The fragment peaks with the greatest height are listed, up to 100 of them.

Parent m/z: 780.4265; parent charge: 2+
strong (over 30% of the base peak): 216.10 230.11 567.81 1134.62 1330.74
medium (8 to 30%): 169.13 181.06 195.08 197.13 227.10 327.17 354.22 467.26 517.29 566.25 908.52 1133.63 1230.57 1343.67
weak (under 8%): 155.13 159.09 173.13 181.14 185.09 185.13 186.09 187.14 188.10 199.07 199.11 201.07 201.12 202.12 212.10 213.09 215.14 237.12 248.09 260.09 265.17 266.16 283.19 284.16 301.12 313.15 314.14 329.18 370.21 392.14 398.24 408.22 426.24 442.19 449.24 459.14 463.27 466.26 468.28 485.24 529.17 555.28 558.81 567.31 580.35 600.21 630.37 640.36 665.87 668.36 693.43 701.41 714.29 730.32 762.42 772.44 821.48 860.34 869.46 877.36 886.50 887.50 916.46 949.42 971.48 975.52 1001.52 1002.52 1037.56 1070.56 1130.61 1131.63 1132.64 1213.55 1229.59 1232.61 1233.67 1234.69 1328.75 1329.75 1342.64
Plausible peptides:
#1 TQPVPESQLLPGQR(+10.01) | 0.99
PTMs: a heavy SILAC label on R14 | Elemental formula: C61[13C]6H112N16[15N]4O22 | Calculated monoisotopic mass: 1558.8343 Da | Matched intensity: 64%
Labelled peaks: 169.13 PV-CO internal; 185.13 y1; 186.09 GQ internal; 188.10 SQ-CO internal; 197.13 PV internal; 199.11 PE-CO internal; 202.12 a2; 212.10 b2-H2O; 213.09 b2-NH3; 216.10 SQ internal; 227.10 PE internal; 230.11 b2; 314.14 PES internal; 327.17 b3; 329.18 SQL internal; 370.21 y3; 398.24 a4; 408.22 b4-H2O; 426.24 b4; 442.19 PESQ internal; 467.26 y4; 555.28 PESQL internal; 558.81 y10-H2O^2; 567.81 y10^2; 580.35 y5; 668.36 PESQLL internal; 693.43 y6; 821.48 y7; 908.52 y8; 1037.56 y9; 1134.62 y10; 1330.74 y12

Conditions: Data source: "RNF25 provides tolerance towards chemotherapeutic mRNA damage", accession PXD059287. Source species: Homo sapiens. Experimental condition: strain: HAP1; material: cells; dose: 5 µM; time: 4 hours; extract: diGly (ubiquitin remnant) peptide enrichment. Protease: trypsin. Spectra were acquired by HCD fragmentation; the instrument was Q Exactive Plus.